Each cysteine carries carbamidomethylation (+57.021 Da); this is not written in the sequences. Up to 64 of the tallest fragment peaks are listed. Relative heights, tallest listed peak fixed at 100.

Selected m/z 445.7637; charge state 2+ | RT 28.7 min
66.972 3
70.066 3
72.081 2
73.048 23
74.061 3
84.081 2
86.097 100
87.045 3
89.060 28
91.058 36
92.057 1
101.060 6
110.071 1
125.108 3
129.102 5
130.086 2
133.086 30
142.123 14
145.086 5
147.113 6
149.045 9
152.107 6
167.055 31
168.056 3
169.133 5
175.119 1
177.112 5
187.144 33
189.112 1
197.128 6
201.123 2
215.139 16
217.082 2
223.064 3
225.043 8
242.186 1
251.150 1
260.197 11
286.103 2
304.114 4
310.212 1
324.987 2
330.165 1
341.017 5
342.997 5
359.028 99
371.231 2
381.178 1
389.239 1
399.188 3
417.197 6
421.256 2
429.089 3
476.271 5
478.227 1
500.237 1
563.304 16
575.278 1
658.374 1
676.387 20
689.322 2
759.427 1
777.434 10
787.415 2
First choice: LTLSSELK
Est. probability: 0.99
Modifications: none
Elemental formula: C39H71N9O14
Theoretical neutral mass: 889.5120 Da
Precursor error: +0.9 ppm
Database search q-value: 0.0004
Protein match: Soluble lytic murein transglycosylase SdpA (sdpA, A0A0H3C7P1)
Cleavage: one end was not made by the enzyme
Residues whose order the peaks leave open: none
What each peak is:
74.061 → imm(T)
84.081 → imm(K-NH3)
86.097 → imm(L/I)
129.102 → y1-H2O
130.086 → y1-NH3
147.113 → y1
187.144 → a2
197.128 → b2-H2O
215.139 → b2
242.186 → y2-H2O
260.197 → y2
286.103 → internal SSE-H2O
304.114 → internal SSE
310.212 → b3-H2O
330.165 → internal SEL
371.231 → y3-H2O
389.239 → y3
417.197 → internal LSSE
476.271 → y4
563.304 → y5
658.374 → y6-H2O
676.387 → y6
759.427 → y7-H2O
777.434 → y7

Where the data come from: Biological source: Caulobacter vibrioides. Proteolytic enzyme: trypsin. How were the spectra acquired? On Q Exactive Plus, using HCD.